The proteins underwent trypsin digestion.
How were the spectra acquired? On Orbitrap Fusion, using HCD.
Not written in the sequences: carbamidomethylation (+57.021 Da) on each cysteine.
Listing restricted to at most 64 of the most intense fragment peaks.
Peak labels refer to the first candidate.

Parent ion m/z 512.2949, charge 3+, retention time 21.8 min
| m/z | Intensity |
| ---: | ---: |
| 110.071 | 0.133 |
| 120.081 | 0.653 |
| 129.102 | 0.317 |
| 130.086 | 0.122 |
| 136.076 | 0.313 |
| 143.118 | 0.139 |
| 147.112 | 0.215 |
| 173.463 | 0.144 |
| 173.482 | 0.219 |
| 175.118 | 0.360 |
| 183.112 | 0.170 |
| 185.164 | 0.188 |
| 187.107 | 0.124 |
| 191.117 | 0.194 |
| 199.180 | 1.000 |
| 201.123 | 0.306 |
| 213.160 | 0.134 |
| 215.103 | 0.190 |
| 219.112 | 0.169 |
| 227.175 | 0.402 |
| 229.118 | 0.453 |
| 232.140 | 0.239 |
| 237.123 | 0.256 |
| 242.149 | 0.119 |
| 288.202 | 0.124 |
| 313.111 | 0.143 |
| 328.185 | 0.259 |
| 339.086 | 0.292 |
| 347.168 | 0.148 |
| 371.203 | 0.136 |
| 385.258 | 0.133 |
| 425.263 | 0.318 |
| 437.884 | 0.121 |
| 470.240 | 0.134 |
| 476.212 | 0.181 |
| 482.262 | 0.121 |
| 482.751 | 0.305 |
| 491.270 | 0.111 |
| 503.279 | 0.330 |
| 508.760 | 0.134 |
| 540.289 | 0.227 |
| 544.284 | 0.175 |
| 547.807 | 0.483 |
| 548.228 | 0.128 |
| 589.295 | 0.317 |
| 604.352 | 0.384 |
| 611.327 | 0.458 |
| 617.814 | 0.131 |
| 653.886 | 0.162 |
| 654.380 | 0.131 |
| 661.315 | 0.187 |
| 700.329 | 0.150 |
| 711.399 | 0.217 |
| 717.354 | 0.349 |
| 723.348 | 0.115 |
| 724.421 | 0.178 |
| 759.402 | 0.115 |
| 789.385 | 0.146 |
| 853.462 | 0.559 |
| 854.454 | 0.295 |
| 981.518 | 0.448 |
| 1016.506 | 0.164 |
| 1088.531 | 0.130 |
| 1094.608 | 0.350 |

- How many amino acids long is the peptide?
  Peptide length = 12 residues.

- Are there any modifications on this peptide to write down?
  Yes, the peptide has a diglycine remnant of ubiquitin on K7.

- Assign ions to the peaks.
  175.118: y1+, 288.202: y2+, 425.263: y3+, 540.289: y4+, 611.327: y5+, 853.462: y6+, 981.518: y7+, 491.270: y7++, 1094.608: y8+, 547.807: y8++, 604.352: y9++, 653.886: y10++, 711.399: y11++, 229.118: b2+, 328.185: b3+, 482.262: y7-H2O++, 482.751: y7-NH3++, 201.123: a2+, 110.071: immonium H

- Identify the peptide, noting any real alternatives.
  LDVLLQK[GG]ADHLR [confident]

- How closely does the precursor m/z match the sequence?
  Expected m/z 512.2949; deviation +0.1 ppm.

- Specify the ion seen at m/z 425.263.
  m/z 425.263 is assigned as y3+, that is, the last 3 residues (HLR), charge 1+.

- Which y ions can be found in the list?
  y1, y2, y3, y4, y5, y6, y7, y8, y9, y10 and y11.